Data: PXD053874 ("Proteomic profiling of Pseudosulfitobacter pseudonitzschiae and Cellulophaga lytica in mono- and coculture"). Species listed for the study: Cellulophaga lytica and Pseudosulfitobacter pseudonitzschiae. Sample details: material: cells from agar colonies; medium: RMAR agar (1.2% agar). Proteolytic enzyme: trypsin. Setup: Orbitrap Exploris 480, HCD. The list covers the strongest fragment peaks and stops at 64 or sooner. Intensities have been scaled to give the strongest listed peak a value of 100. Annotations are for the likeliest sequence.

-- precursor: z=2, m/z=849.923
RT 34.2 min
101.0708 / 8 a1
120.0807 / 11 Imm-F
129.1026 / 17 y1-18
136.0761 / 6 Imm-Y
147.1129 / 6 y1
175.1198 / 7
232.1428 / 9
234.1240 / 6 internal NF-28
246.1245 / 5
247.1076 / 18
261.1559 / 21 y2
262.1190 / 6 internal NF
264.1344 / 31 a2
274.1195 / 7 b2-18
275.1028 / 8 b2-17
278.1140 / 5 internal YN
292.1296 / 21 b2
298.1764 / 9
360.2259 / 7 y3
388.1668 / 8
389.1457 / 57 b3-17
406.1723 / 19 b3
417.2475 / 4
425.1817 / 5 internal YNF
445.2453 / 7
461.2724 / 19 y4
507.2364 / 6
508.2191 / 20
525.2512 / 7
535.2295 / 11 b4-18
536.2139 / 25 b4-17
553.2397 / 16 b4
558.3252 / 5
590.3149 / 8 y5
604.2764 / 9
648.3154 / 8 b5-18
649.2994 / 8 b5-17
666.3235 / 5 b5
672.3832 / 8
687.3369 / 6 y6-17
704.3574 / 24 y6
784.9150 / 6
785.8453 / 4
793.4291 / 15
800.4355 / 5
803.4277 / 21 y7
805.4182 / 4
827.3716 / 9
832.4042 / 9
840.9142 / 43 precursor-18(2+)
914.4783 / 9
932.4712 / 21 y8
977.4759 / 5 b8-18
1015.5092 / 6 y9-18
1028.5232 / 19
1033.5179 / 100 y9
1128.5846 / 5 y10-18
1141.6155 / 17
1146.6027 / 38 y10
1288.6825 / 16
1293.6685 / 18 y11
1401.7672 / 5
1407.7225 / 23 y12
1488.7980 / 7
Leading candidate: QYNFITEVNETVNK, 0.99
PTMs: none; Chemical formula: C75H115N19O26; Theoretical neutral mass: 1697.8261 Da; Source protein: Glycosyl hydrolase BNR repeat-containing protein (Celly_1541, F0R9N3); Position in protein: 886-899; Measured neutral mass: 1697.831 Da